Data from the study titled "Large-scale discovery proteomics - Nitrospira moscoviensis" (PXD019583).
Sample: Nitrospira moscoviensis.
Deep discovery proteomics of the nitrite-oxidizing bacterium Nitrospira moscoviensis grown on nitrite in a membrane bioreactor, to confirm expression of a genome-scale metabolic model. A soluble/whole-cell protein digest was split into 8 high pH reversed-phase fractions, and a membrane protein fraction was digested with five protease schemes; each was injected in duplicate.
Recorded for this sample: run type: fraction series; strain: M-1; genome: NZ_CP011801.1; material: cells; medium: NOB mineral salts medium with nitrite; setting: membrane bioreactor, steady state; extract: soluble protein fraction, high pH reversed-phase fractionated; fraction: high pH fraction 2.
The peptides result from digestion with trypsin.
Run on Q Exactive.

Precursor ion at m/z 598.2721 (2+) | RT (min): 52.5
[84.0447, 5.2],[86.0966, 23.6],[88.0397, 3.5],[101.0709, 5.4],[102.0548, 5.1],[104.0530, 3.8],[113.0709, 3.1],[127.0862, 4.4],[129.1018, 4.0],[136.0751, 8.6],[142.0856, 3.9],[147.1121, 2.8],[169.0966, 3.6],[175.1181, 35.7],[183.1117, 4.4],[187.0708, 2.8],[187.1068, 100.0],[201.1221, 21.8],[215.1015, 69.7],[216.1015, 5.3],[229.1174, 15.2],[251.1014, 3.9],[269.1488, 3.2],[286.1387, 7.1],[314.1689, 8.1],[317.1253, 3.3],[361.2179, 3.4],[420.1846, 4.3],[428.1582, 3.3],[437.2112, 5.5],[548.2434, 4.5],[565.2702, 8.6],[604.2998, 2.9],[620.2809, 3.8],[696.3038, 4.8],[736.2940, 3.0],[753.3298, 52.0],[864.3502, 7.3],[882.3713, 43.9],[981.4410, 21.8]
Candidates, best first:
1. DVVEGMQFDR (secure, 99%)
Calculated monoisotopic mass: 1194.5339 Da
Cleavages seen: 7 of 9
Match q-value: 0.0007
Protein match: Chaperonin GroEL (groEL, A0A0K2G9S5)
Location: 187-196
Termini: one end was not made by the enzyme
Ions assigned: 84.04 imm(E-18), 88.04 a1, 101.07 imm(Q), 102.05 imm(E), 104.05 imm(M), 175.12 y1, 187.07 int EG, 187.11 a2, 201.12 int VE-28, 215.10 b2, 229.12 int VE, 286.14 int VEG, 314.17 b3, 317.13 int GMQ, 420.18 y3-17, 437.21 y3, 548.24 y4-17, 565.27 y4, 696.30 y5, 753.33 y6, 882.37 y7, 981.44 y8